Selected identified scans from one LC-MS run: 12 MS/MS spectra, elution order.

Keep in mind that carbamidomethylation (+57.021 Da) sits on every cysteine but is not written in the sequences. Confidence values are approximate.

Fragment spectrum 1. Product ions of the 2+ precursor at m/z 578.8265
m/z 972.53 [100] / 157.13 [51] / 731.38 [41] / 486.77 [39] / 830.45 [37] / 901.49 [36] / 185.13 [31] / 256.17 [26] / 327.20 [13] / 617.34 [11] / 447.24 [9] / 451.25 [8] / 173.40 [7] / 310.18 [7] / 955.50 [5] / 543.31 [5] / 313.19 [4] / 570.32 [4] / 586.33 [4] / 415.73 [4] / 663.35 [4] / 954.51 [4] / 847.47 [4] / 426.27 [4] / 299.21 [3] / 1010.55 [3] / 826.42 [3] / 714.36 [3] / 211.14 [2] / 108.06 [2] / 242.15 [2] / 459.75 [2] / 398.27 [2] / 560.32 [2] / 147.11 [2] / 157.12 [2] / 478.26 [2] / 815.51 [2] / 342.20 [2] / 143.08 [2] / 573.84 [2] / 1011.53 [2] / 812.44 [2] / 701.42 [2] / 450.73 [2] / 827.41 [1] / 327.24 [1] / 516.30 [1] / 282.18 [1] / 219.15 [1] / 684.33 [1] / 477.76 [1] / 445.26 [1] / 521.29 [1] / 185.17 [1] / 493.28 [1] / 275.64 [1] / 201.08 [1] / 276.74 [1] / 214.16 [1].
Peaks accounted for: int AA (143.08), y1 (147.11), a2 (157.13), b2 (185.13), int AAV (242.15), b3 (256.17), a4 (299.21), y2 (310.18), b4 (327.20), a5 (398.27), y7++ (415.73), b5 (426.27), y3 (447.24), y8++ (451.25), y9-NH3++ (478.26), y9++ (486.77), y10++ (543.31), y4 (560.32), parent-NH3++ (570.32), y5 (617.34), y6-NH3 (714.36), y6 (731.38), y7 (830.45), y8 (901.49), y9-NH3 (955.50), y9 (972.53), b10 (1010.55)
Best hit: AIAAVNGLHYK, probability 0.99
Modified residues: none | Share of listed intensity explained: 87% | Protein match: Periplasmic binding protein domain-containing protein (FEAC_28220, A0A0D8FQN3) | Organism: Ferrimicrobium acidiphilum | Stretches of unproven order: none

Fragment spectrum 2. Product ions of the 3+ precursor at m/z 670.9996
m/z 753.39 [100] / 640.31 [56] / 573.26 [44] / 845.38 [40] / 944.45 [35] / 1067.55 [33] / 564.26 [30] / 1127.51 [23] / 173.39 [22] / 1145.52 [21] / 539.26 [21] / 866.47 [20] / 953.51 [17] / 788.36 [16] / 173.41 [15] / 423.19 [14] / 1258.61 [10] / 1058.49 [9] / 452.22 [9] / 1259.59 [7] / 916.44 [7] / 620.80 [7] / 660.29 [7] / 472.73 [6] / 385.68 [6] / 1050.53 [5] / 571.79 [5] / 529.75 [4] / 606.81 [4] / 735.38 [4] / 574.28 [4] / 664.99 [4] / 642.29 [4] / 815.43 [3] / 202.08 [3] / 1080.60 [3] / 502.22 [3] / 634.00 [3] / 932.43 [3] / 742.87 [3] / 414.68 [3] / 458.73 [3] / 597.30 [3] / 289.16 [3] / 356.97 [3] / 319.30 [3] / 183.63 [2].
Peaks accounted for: int NS (202.08), y2 (289.16), b7-H2O++ (385.68), b8-NH3++ (414.68), b8++ (423.19), y3 (452.22), b9++ (472.73), b4 (502.22), b10++ (529.75), y4 (539.26), b11-H2O++ (564.26), b5 (573.26), b12-H2O++ (620.80), y5 (640.31), b6-H2O (642.29), b6 (660.29), parent-H2O+++ (664.99), y6-H2O (735.38), y6 (753.39), b7 (788.36), b8 (845.38), y7 (866.47), b9 (944.45), y8 (953.51), y9-NH3 (1050.53), b10 (1058.49), y9 (1067.55), b11-H2O (1127.51), b11 (1145.52), b12 (1258.61)
Best hit: RTDEASQGVNSILTSYNR, probability 0.99
Modified residues: none | Share of listed intensity explained: 86% | Protein match: aconitate hydratase (acoA3, A0A0D8FRU2) | Organism: Ferrimicrobium acidiphilum | Stretches of unproven order: R1-E4, N17-R18

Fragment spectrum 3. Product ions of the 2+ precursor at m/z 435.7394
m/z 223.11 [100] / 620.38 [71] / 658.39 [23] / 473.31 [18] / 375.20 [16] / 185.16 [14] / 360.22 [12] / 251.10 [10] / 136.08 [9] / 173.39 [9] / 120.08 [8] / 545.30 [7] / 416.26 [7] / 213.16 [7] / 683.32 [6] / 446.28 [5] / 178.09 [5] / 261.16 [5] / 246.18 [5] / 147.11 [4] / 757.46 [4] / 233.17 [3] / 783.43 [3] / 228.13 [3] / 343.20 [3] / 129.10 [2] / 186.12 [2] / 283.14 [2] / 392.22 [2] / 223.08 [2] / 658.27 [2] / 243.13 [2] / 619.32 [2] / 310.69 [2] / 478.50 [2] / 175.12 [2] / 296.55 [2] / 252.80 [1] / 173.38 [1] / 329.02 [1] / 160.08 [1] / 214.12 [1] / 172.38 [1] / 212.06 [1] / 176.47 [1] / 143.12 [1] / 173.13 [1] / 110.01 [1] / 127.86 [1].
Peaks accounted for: F immonium (120.08), y1-H2O (129.10), Y immonium (136.08), y1 (147.11), int NV-CO (186.12), int NV (214.12), a2 (223.11), int LN (228.13), int FL-CO (233.17), y2 (246.18), b2 (251.10), int FL (261.16), y5++ (310.69), y3-NH3 (343.20), y3 (360.22), int FLN (375.20), y6++ (392.22), y4 (473.31), y5 (620.38), y6 (783.43)
Best hit: SYFLNVK, probability 0.99
Modified residues: none | Share of listed intensity explained: 70% | Protein match: AAA ATPase forming ring-shaped complexes (mpa, A0A0D8FXC0) | Organism: Ferrimicrobium acidiphilum | Stretches of unproven order: none

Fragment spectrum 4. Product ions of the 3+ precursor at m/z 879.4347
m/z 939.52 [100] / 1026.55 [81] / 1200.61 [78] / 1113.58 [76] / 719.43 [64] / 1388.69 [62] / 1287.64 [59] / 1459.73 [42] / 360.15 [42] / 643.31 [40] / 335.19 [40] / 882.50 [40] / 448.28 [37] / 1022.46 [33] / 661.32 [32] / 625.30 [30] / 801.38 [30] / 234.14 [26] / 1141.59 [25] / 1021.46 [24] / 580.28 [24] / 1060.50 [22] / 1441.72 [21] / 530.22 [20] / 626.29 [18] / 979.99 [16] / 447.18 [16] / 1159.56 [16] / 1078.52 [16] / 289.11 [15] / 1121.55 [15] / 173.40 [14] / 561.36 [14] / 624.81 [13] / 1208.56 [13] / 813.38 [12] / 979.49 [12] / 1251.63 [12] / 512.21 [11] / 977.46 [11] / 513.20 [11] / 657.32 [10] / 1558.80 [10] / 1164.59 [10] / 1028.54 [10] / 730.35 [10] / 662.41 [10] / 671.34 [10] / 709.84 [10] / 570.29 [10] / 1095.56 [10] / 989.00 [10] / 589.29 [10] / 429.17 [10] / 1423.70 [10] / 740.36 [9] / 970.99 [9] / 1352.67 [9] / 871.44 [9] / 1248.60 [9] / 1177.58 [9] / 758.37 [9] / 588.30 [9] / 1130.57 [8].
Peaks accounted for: y2 (234.14), b3 (289.11), y3 (335.19), b4 (360.15), b5-H2O (429.17), b5 (447.18), y4 (448.28), b6-H2O (530.22), y5 (561.36), b7-H2O (643.31), b7 (661.32), y6 (662.41), y7 (719.43), y8 (882.50), y9 (939.52), b11 (977.46), y21-H2O++ (979.49), y21-NH3++ (979.99), y10 (1026.55), b12-H2O (1060.50), y23++ (1095.56), y11 (1113.58), y24-NH3++ (1130.57), b13-H2O (1159.56), b13 (1177.58), y12 (1200.61), b14 (1248.60), y13 (1287.64), y14 (1388.69), y15-H2O (1441.72), y15 (1459.73), y16 (1558.80)
Best hit: SSNASTISTGATVATSSSSGYGTILTSK, probability 0.99
Modified residues: none | Share of listed intensity explained: 70% | Protein match: Lipoprotein with Yx(FWY)xxD motif (FEAC_16380, A0A0D8FTF1) | Organism: Ferrimicrobium acidiphilum | Stretches of unproven order: S1-N3, T6-I7, S8-A11, S27-K28

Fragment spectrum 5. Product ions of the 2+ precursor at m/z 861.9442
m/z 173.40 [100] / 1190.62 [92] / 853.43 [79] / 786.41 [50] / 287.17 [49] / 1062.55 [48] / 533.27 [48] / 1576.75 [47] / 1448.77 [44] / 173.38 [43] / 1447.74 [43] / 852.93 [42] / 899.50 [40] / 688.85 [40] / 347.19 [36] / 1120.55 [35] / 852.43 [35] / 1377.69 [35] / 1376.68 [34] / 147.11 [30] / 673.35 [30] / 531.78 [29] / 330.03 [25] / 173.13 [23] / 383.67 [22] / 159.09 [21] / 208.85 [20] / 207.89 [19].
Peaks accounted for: y1 (147.11), W immonium (159.09), y3 (347.19), b10++ (531.78), y4 (533.27), b12++ (688.85), b8 (786.41), parent-H2O++ (852.93), parent-NH3++ (853.43), b9 (899.50), b10 (1062.55), b11 (1190.62), b12 (1376.68), b12 isotope (1377.69), b13 (1447.74), b14 (1576.75)
Best hit: RSAESAAIIYQWAEK, probability 0.99
Modified residues: none | Share of listed intensity explained: 62% | Protein match: Phosphoserine aminotransferase (serC, A0A0D8FYL1) | Organism: Ferrimicrobium acidiphilum | Stretches of unproven order: R1-I8

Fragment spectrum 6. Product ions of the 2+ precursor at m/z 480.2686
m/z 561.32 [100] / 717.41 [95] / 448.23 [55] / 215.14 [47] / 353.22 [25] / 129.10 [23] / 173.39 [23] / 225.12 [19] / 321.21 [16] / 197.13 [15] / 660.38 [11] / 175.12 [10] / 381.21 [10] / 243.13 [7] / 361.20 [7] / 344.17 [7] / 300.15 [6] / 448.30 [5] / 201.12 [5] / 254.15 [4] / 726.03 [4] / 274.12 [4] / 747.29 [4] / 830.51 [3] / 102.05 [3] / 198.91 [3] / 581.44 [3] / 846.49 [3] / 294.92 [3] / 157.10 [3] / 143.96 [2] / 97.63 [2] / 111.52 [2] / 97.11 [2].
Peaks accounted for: a1 (102.05), int GV-CO (129.10), int GV (157.10), y1 (175.12), int IS (201.12), a2 (215.14), b2-H2O (225.12), b2 (243.13), b3 (300.15), y2-NH3 (344.17), y2 (361.20), b4-H2O (381.21), y3 (448.23), y4 (561.32), y5 (660.38), y6 (717.41)
Best hit: ELGVISWR, probability 0.99
Modified residues: none | Share of listed intensity explained: 77% | Protein match: histidine kinase (kdpD1, A0A0D8FTC6) | Organism: Ferrimicrobium acidiphilum | Stretches of unproven order: E1-L2

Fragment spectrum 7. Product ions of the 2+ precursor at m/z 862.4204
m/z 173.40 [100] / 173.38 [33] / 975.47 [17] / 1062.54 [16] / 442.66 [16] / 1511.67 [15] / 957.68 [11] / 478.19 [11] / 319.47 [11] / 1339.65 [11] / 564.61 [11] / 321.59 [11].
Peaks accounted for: y9 (975.47), y10 (1062.54), y13 (1339.65), y15 (1511.67)
Best hit: VLGDGGYSIDSMAVSPR, probability 0.90
Modified residues: none | Share of listed intensity explained: 23% | Protein match: D-3-phosphoglycerate dehydrogenase (serA, A0A0D8FW32) | Organism: Ferrimicrobium acidiphilum | Stretches of unproven order: V1-L2, G3-D4, G5-Y7, I9-R17

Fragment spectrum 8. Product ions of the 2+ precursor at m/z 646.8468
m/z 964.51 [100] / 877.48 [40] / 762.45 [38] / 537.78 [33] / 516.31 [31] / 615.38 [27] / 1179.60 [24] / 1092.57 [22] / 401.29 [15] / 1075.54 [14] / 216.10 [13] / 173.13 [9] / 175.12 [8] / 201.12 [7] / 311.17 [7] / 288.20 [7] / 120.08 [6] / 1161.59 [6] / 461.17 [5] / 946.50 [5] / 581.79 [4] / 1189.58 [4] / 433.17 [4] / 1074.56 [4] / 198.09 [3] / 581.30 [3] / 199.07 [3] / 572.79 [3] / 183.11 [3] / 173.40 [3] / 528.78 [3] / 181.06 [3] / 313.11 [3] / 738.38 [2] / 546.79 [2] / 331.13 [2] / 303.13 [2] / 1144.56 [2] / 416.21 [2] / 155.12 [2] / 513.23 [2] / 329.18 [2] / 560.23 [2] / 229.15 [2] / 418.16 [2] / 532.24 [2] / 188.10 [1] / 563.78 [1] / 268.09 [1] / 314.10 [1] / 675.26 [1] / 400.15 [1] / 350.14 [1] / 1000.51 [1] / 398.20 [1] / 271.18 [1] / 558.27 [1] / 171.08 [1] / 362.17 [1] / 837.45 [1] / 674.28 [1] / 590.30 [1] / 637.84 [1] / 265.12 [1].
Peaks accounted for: F immonium (120.08), a2 (173.13), y1 (175.12), b2-H2O (183.11), int SQ-CO (188.10), int SQ-H2O (198.09), b2 (201.12), int SQ (216.10), y2-NH3 (271.18), y2 (288.20), int SQS (303.13), b3-H2O (311.17), int QSD-H2O (313.11), b3 (329.18), int QSD (331.13), int SDF (350.14), int DFV (362.17), b4-H2O (398.20), y3 (401.29), b4 (416.21), int SQSD (418.16), b5-H2O (513.23), y4 (516.31), y9-H2O++ (537.78), y9++ (546.79), y10-H2O++ (581.30), y10-NH3++ (581.79), y5 (615.38), parent-H2O++ (637.84), y6 (762.45), y7 (877.48), y8-H2O (946.50), y8 (964.51), y9-H2O (1074.56), y9-NH3 (1075.54), y9 (1092.57), y10-H2O (1161.59), y10 (1179.60)
Best hit: LSQSDFVDIIR, probability 0.99
Modified residues: none | Share of listed intensity explained: 89% | Protein match: DUF262 domain-containing protein (FEAC_28740, A0A0D8FQI6) | Organism: Ferrimicrobium acidiphilum | Stretches of unproven order: none

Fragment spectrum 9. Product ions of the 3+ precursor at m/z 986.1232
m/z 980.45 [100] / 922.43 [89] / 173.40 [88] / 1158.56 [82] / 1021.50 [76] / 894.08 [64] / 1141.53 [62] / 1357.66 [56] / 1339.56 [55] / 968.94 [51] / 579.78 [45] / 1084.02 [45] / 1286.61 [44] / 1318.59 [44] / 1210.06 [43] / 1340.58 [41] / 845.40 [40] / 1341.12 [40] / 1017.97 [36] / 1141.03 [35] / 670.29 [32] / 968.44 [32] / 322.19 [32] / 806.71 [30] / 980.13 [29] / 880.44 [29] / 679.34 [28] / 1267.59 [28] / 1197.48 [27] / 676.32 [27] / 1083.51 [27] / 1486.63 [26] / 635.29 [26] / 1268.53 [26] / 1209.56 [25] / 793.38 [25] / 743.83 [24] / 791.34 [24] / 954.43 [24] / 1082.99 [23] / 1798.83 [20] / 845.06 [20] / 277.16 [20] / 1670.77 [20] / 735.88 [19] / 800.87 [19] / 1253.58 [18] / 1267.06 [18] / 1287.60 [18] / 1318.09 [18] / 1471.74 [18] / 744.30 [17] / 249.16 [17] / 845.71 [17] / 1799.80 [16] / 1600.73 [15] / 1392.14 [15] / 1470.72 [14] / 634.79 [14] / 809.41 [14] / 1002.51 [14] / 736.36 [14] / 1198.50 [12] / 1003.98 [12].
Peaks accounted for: a2 (249.16), b2 (277.16), y2 (322.19), y9++ (579.78), y10-NH3++ (635.29), b11++ (670.29), b5 (676.32), y5 (679.34), y12++ (735.88), b12++ (743.83), b6 (791.34), y6 (793.38), y13++ (809.41), y21+++ (845.06), y21+++ isotope (845.40), y15++ (880.44), y22+++ (894.08), y7 (922.43), b16++ (968.44), b16++ isotope (968.94), parent-H2O+++ (980.13), parent-NH3+++ (980.45), b17++ (1017.97), y8 (1021.50), y18++ (1083.51), y18++ isotope (1084.02), y19++ (1141.03), y9-NH3 (1141.53), y9 (1158.56), b9 (1197.48), y20++ (1209.56), y20++ isotope (1210.06), b21++ (1253.58), y21++ (1267.06), b10 (1268.53), y10 (1286.61), b22++ (1318.09), b22++ isotope (1318.59), b11 (1339.56), y22++ (1340.58), y11 (1357.66), y12 (1470.72), b12 (1486.63), b14 (1670.77), b15 (1798.83)
Best hit: YLFDHDYQDAAFLAQHVENVEEFR, probability 0.99
Modified residues: none | Share of listed intensity explained: 79% | Protein match: Putative formate dehydrogenase (FEAC_13830, A0A0D8FUU6) | Organism: Ferrimicrobium acidiphilum | Stretches of unproven order: Y1-L2, Y7-D9, V20-E21, F23-R24

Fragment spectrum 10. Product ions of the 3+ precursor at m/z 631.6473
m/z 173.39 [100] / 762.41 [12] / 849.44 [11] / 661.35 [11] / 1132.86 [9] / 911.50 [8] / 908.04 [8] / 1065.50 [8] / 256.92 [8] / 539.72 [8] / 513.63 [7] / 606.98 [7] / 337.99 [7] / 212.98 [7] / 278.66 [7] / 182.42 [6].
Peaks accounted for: y6 (661.35), y7 (762.41), y8 (849.44), y10 (1065.50)
Best hit: DLLNQMLSESTGQTVEK, probability 0.90
Modified residues: none | Share of listed intensity explained: 19% | Protein match: ATP-dependent Clp protease proteolytic subunit (clpP, A0A0D8FXX7) | Organism: Ferrimicrobium acidiphilum | Stretches of unproven order: D1-L7, S8-E9, G12-K17

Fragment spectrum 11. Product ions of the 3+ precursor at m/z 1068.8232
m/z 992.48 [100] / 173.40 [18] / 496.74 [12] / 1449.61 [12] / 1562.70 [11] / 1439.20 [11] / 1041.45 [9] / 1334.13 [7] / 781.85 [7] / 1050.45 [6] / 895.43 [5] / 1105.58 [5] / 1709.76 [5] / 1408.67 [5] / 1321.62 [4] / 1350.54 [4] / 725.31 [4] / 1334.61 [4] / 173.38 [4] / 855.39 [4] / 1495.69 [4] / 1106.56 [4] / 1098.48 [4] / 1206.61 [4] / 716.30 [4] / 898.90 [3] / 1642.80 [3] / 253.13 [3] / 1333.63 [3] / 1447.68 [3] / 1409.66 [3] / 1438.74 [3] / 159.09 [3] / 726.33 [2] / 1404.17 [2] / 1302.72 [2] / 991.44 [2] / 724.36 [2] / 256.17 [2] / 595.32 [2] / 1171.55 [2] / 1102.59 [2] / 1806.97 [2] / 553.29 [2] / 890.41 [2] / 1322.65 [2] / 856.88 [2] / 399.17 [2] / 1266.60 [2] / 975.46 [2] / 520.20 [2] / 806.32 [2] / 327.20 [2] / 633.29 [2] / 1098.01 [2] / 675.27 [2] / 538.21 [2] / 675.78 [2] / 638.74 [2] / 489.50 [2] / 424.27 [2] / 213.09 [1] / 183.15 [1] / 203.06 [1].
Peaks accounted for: W immonium (159.09), b2 (213.09), b3 (399.17), y9++ (496.74), y10++ (553.29), y5 (595.32), b5 (675.27), b11++ (675.78), b12-H2O++ (716.30), y6 (724.36), b12++ (725.31), b13++ (781.85), b6 (806.32), b14++ (855.39), b15-NH3++ (890.41), y8 (895.43), b15++ (898.90), y9-NH3 (975.46), y9 (992.48), b18-H2O++ (1041.45), b18++ (1050.45), b19-NH3++ (1098.48), y10 (1105.58), y21++ (1171.55), y11 (1206.61), y12 (1321.62), b11 (1350.54), y13 (1408.67), b12 (1449.61), y14 (1495.69), b13 (1562.70), y15 (1642.80), b14 (1709.76)
Best hit: DPWFEMGDRDTVIFSSDTIPGNESAVYR, probability 0.99
Modified residues: none | Share of listed intensity explained: 70% | Protein match: Ribonuclease J 1 (rnjA, A0A0D8FVU2) | Organism: Ferrimicrobium acidiphilum | Stretches of unproven order: D1-P2, F4-E5, D8-T11, G21-N22, S24-R28

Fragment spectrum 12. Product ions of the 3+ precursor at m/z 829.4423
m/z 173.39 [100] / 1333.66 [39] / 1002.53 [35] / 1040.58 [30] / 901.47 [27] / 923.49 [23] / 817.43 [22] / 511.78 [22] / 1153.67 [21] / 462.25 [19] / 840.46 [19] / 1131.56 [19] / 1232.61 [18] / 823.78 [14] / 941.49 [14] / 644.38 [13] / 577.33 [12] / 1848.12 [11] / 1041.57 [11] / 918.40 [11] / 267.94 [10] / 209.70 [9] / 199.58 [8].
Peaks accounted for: b9-H2O++ (462.25), b10-H2O++ (511.78), b11++ (577.33), y6 (644.38), parent-NH3+++ (823.78), b8 (840.46), y8 (901.47), b9-H2O (923.49), b9 (941.49), y9 (1002.53), b10 (1040.58), y10 (1131.56), b11 (1153.67), y11 (1232.61), y12 (1333.66)
Best hit: RPSTVDALTVLTTETEQDLGLAR, probability 0.90
Modified residues: none | Share of listed intensity explained: 64% | Protein match: DNA polymerase III subunit gamma/tau (dnaX2, A0A0D8FWC9) | Organism: Ferrimicrobium acidiphilum | Stretches of unproven order: R1-L8, E16-Q17, D18-R23

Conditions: Material from Ferrimicrobium acidiphilum DSM 19497 was analysed. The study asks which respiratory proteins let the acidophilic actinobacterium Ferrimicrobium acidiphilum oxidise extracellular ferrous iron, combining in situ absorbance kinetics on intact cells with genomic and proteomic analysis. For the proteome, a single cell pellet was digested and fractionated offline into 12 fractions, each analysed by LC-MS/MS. Experimental condition: run type: fraction series; strain: DSM 19497; material: cells; fraction: basic reverse phase fraction 10. The digest was prepared with trypsin. Fragmentation: HCD; instrument: Orbitrap Fusion.